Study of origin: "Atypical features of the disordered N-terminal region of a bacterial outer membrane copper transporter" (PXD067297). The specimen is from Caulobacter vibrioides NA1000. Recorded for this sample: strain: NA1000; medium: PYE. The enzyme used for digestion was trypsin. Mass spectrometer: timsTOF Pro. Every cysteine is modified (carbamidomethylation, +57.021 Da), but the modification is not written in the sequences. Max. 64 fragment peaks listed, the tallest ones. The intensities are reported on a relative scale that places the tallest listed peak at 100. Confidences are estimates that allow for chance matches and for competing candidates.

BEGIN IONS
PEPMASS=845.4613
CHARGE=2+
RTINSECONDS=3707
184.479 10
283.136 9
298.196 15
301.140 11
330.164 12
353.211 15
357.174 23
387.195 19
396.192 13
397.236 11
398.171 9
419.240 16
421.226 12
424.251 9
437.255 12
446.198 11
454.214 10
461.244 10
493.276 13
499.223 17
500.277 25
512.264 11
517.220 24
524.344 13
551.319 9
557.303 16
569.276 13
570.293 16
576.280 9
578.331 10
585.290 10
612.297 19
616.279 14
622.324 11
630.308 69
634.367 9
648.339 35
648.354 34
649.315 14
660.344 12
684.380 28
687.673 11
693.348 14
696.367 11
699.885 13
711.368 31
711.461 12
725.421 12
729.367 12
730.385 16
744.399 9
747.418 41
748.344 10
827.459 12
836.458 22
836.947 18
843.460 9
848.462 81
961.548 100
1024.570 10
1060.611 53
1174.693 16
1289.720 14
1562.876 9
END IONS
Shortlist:
  GATATDLVLTVTQMLR, probability 90%
Modifications: none | Molecular formula: C72H128N20O24S | Theoretical neutral mass: 1688.9131 Da | Precursor mass error: -3.0 ppm | Source protein: Aconitate hydratase (acnA, A0A0H3CE29) | Precursor neutral mass: 1688.908 Da | Cleavage: one end was not made by the enzyme
Assignments:
283.136 → b4-H2O
330.164 → int. TDL
419.240 → y3
499.223 → b6-H2O
517.220 → b6
612.297 → b7-H2O
630.308 → b7
648.354 → y5
711.368 → b8-H2O
729.367 → b8
730.385 → y6-NH3
747.418 → y6
836.458 → p-H2O²⁺
836.947 → p-NH3²⁺
848.462 → y7
961.548 → y8
1024.570 → b11-H2O
1060.611 → y9